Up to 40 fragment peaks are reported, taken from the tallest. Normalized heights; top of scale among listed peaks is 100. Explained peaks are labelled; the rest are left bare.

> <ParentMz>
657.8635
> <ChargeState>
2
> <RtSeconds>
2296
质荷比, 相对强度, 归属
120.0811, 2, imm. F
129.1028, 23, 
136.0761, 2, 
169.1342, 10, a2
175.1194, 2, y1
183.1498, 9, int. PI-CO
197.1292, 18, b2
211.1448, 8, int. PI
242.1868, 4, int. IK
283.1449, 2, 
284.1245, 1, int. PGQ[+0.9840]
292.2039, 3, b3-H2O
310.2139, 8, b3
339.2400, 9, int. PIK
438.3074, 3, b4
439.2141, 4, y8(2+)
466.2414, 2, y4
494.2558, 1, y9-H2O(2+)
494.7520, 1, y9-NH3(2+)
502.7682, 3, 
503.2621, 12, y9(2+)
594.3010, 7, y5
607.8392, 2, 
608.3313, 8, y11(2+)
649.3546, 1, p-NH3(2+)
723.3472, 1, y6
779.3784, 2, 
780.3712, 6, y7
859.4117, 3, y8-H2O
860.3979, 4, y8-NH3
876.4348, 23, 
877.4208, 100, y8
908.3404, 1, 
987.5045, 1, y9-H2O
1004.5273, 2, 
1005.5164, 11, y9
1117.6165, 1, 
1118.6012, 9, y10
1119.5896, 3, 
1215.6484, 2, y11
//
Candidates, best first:
#1 VPIKPGQ[+0.9840]QGFSR - 95%
Modified residues: deamidation on Q7 | Chemical formula: C59H95N17O17 | Calculated mass: 1313.7092 Da | Precursor error: +2.5 ppm | Share of listed intensity explained: 80% | Species: Homo sapiens | Observed mass: 1313.712 Da

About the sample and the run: Sample from Homo sapiens. The fragmentation method was HCD.